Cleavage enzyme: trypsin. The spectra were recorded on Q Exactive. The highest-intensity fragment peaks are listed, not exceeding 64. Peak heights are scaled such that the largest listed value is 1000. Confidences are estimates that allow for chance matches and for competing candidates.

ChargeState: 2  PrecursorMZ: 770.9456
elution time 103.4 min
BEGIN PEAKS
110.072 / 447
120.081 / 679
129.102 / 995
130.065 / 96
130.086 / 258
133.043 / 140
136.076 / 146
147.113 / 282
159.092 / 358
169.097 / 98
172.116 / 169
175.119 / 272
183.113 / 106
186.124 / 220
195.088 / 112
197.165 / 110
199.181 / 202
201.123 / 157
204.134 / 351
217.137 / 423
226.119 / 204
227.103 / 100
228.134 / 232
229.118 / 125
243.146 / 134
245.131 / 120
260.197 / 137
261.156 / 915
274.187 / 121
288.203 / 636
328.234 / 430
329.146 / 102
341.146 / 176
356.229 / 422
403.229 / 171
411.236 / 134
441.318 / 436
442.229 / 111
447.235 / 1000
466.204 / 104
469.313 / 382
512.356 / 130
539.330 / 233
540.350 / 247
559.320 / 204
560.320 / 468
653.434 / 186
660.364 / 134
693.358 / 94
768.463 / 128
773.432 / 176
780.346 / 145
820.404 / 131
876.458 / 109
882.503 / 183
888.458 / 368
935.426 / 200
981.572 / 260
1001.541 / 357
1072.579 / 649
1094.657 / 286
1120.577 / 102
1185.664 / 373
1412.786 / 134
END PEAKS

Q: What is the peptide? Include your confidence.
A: KGGIIAIDNVLWGGK
Chance of being right: 99%

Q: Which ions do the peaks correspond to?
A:
- 147.113: y1
- 204.134: y2
- 261.156: y3
- 447.235: y4
- 560.320: y5
- 773.432: y7
- 888.458: y8
- 1001.541: y9
- 1072.579: y10
- 1185.664: y11
- 1412.786: y14
- 186.124: b2
- 243.146: b3
- 356.229: b4
- 469.313: b5
- 540.350: b6
- 653.434: b7
- 768.463: b8
- 882.503: b9
- 981.572: b10
- 1094.657: b11
- 129.102: y1-H2O
- 130.086: y1-NH3
- 169.097: b2-NH3
- 226.119: b3-NH3
- 328.234: a4
- 441.318: a5
- 512.356: a6
- 201.123: internal-ID-CO
- 228.134: internal-GGI
- 229.118: internal-ID
- 329.146: internal-DNV
- 442.229: internal-IDNV
- 159.092: immonium W

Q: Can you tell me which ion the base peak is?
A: That's y4 at m/z 447.235, in other words the last 4 residues (WGGK), charge 1+.

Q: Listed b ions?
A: b2, b3, b4, b5, b6, b7, b8, b9, b10 and b11.

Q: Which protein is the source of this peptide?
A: Catechol-O-methyltransferase domain-containing protein 1 (COMTD1, E6ZHH2), residues 198 to 212.